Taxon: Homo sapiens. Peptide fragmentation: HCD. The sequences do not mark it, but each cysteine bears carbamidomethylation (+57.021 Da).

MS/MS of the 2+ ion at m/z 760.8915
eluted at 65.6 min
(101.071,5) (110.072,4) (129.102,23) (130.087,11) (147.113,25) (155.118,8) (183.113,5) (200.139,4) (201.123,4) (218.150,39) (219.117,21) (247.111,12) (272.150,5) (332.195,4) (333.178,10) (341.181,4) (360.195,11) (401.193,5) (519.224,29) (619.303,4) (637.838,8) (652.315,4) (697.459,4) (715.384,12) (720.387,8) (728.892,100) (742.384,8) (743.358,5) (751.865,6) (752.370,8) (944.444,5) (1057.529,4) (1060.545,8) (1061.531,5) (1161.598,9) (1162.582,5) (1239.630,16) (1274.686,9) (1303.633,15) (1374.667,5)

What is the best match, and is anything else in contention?
M[Oxidation]VLTGDRISAQDAK [confident]

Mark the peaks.
ion	m/z
Q immonium	101.07
y1-H2O	129.10
y1-NH3	130.09
y1	147.11
b2-CH4SO	183.11
y2-H2O	200.14
y2-NH3	201.12
y2	218.15
a2	219.12
b2	247.11
y3	333.18
b3	360.20
y6	619.30
y12++	637.84
b12++	652.32
precursor-CH4SO++	728.89
precursor-NH3++	752.37
b10	1060.55
y11	1161.60
b12-CH4SO	1239.63
b12	1303.63
b13	1374.67